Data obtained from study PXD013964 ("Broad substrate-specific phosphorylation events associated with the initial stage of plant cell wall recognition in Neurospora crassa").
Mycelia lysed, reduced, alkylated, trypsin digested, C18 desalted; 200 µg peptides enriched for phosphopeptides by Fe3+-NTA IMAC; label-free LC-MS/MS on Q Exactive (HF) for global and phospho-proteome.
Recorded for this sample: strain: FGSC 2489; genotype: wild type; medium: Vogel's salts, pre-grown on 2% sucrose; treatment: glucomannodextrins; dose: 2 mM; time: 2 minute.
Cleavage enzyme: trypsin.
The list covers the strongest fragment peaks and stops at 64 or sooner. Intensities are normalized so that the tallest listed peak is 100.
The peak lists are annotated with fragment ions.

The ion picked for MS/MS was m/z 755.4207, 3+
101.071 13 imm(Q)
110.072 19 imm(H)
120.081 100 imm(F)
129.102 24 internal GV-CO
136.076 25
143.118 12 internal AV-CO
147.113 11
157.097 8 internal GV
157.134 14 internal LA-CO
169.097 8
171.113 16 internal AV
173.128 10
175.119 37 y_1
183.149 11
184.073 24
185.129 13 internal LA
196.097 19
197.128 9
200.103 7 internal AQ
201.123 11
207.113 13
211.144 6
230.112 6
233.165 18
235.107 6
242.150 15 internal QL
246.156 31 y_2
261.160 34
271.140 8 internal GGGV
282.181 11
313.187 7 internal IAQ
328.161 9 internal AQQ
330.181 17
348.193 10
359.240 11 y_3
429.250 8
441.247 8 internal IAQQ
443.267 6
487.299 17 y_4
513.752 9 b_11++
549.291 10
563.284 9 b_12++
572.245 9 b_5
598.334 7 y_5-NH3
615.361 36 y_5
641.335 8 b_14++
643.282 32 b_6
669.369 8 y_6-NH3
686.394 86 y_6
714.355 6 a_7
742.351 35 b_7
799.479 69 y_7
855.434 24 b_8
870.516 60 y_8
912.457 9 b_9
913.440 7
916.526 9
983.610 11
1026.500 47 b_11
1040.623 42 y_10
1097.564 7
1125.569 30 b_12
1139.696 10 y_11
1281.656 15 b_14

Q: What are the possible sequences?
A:
1. ADFTHAVIGGGVVGLAIAQQLAR	almost certain

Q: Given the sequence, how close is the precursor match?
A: The m/z should be 755.4218 in theory, so the error is -1.5 ppm.

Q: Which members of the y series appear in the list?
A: y1, y2, y3, y4, y5, y6, y7, y8, y10 and y11.

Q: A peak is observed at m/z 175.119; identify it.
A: mz=175.119; ion=y_1; description=the last residue (R), charge 1+